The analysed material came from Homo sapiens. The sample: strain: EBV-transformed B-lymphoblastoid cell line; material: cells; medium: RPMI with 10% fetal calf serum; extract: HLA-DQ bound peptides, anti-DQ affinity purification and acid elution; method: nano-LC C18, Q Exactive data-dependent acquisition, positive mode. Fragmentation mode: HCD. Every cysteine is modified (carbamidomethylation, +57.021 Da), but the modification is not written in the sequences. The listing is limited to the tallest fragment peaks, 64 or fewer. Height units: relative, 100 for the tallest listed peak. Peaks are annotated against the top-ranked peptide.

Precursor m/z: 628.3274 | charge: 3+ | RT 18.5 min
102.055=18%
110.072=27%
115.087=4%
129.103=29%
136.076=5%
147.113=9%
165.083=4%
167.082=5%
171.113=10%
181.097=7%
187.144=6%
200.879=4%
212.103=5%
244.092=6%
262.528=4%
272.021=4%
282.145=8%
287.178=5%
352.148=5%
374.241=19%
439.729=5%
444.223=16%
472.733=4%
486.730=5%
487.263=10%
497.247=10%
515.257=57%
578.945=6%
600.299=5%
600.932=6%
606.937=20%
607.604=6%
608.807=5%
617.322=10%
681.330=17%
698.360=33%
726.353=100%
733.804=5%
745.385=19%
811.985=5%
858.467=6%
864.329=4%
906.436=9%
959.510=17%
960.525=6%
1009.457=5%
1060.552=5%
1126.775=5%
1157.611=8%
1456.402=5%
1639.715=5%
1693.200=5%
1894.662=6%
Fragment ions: 102.06 is imm. E, 129.10 is y1-H2O+, 147.11 is y1+, 212.10 is internal-PN, 244.09 is internal-NE, 374.24 is y3+, 487.26 is a5+, 497.25 is b5-H2O+, 515.26 is b5+, 600.30 is y5-NH3+, 617.32 is y5+, 698.36 is a7+, 726.35 is b7+, 745.39 is y6+, 858.47 is y7+, 906.44 is b9-H2O+, 959.51 is y8+, 1060.55 is y9+, 1157.61 is y10+
Candidates, best first:
* RPSSSPNPTTIQNENLK 0.99
Formula: C78H131N25O29 | Calculated mass: 1881.9545 Da | Mass error: +3.1 ppm | Matched intensity: 61% | Backbone bonds with an ion: 9 of 16 | From protein: Kinase D-interacting substrate of 220 kDa (KIDINS220, Q9ULH0) | Location: 1714-1730 | Measured neutral mass: 1881.960 Da | Stretches of unproven order: R1-S5, P6-N7, N13-E14, N15-L16